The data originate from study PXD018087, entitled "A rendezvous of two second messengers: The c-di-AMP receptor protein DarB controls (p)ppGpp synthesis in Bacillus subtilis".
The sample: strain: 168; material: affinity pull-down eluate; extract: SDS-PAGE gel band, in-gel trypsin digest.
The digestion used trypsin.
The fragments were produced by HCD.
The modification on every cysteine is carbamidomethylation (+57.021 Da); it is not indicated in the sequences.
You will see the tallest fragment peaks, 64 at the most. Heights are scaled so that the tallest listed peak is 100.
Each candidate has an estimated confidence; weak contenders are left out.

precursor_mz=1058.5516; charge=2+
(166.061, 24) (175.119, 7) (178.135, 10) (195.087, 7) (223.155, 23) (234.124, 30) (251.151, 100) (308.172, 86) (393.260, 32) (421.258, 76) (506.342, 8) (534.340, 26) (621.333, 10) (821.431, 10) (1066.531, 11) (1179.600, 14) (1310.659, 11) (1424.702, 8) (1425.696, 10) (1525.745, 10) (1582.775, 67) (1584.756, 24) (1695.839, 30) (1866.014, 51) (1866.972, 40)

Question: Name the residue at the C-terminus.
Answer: R, arginine.

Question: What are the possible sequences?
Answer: LHGLIGTNMIMNSIFGLER (90%)

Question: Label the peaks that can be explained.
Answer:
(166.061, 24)[unassigned] (175.119, 7)[y1] (178.135, 10)[unassigned] (195.087, 7)[HG internal] (223.155, 23)[a2] (234.124, 30)[unassigned] (251.151, 100)[b2] (308.172, 86)[b3] (393.260, 32)[a4] (421.258, 76)[b4] (506.342, 8)[a5] (534.340, 26)[b5] (621.333, 10)[y5] (821.431, 10)[unassigned] (1066.531, 11)[y9] (1179.600, 14)[y10] (1310.659, 11)[y11] (1424.702, 8)[y12] (1425.696, 10)[y12 isotope] (1525.745, 10)[y13] (1582.775, 67)[y14] (1584.756, 24)[unassigned] (1695.839, 30)[y15] (1866.014, 51)[unassigned] (1866.972, 40)[unassigned]

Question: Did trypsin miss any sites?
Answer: Missed sites: 0.

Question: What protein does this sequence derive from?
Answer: Cyclic di-AMP receptor B (darB, O31698), residues 57 to 75.

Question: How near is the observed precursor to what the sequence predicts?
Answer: From the calculated m/z, 1058.5557, an error of -3.9 ppm follows.